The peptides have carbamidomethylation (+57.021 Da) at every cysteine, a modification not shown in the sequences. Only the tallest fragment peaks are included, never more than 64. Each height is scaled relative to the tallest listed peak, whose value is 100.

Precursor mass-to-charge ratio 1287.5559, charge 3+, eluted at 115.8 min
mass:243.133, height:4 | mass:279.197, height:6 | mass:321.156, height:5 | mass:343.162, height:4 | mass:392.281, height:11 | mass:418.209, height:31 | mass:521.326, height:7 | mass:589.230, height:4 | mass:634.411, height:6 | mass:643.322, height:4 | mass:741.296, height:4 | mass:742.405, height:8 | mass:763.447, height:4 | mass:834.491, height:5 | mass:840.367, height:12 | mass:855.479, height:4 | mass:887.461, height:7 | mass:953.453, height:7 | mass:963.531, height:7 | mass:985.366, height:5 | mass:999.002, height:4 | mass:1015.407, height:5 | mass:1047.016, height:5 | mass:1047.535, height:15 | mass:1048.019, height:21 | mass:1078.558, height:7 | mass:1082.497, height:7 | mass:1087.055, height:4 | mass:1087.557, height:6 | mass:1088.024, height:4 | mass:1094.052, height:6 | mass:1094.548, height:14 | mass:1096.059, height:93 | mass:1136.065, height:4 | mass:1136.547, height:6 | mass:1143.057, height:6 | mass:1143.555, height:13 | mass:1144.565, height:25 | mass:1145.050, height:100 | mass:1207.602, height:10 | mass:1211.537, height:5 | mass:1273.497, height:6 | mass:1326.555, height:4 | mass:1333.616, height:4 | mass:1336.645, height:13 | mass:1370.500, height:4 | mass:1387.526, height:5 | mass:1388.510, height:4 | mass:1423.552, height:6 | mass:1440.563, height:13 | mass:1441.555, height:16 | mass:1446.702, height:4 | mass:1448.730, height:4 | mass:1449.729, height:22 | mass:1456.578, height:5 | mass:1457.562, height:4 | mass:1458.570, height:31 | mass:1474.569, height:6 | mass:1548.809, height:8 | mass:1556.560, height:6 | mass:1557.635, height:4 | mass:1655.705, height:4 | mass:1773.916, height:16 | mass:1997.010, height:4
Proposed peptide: VENM[Oxidation]DIS[Phospho]DEEEGGAPPPGS[Phospho]PQVLEEDEAELELQK[Label:2H(4)]
Certainty: 0.90
PTMs: oxidation on M4, phosphorylation on S7, phosphorylation on S19 and a SILAC label on K34; Molecular formula: C154H240[2H]4N38O71P2S; Monoisotopic mass: 3859.6098 Da; Error: +9.3 ppm; Matched intensity: 52%; Bonds covered: 15 of 33; Protein match: U4/U6.U5 tri-snRNP-associated protein 1 (SART1, O43290); Location: 468-501; Neutral mass: 3859.646 Da; Order taken from the database: V1-N3, M4-A14, P15-S19, P20-Q21, Q33-K34
Interpreted peaks: 1145.050: y20++, 1096.059: y20-H3PO4++, 1449.729: y12, 1773.916: y15, 1047.535: y19-H3PO4++, 1336.645: y11, 392.281: y3, 1207.602: y10, 1548.809: y13, 963.531: y8, 521.326: y4, 1078.558: y9, 887.461: y15++, 634.411: y5, 1136.547: y20-NH3++, 1474.569: b14-H3PO4, 279.197: y2, 834.491: y7, 999.002: y18-H3PO4++, 343.162: b3, 243.133: int. LE, 1997.010: y18-H3PO4, 763.447: y6

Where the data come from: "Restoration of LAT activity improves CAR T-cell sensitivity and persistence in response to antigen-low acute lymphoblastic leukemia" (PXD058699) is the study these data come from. The material is from Homo sapiens. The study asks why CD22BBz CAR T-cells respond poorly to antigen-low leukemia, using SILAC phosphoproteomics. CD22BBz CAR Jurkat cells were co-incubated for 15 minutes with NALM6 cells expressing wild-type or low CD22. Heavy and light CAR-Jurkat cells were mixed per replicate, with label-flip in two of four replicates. Sample details: strain: Jurkat (CD22BBz CAR clone) co-incubated with NALM6; material: cells; time: 15 min co-incubation; extract: phosphopeptides (TiO2 and Fe-NTA enrichment); fraction: high pH fraction 11. The protease here was trypsin. Acquisition: HCD on Q Exactive HF-X.